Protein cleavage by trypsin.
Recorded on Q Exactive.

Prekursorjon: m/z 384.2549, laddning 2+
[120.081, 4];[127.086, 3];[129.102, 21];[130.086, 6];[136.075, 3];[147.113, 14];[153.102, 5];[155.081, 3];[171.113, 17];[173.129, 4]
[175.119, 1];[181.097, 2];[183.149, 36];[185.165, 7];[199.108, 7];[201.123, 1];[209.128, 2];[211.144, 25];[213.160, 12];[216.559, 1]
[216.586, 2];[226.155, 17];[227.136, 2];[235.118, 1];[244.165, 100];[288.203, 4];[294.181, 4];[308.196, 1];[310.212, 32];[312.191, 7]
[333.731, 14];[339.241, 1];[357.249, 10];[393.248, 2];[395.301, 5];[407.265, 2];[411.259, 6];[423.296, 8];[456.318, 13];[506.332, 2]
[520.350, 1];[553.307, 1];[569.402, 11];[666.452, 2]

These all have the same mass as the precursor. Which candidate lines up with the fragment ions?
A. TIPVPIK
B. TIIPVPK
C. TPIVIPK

TPIVIPK, option C. The matched b and y ions number 7 for A, 4 for B and 10 for C.

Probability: 0.99
Peaks accounted for:
y1-H2O	129.102
y1-NH3	130.086
y1	147.113
a2	171.113
b2-H2O	181.097
int(PI-CO)	183.149
int(IV-CO)	185.165
b2	199.108
int(PI)	211.144
int(IV)	213.160
y2-H2O	226.155
y2-NH3	227.136
y2	244.165
b3-H2O	294.181
int(PIV)	310.212
b3	312.191
y6 2+	333.731
y3-H2O	339.241
y3	357.249
b4-H2O	393.248
b4	411.259
int(PIVI)	423.296
y4	456.318
b5-H2O	506.332
int(PIVIP)	520.350
y5	569.402
y6	666.452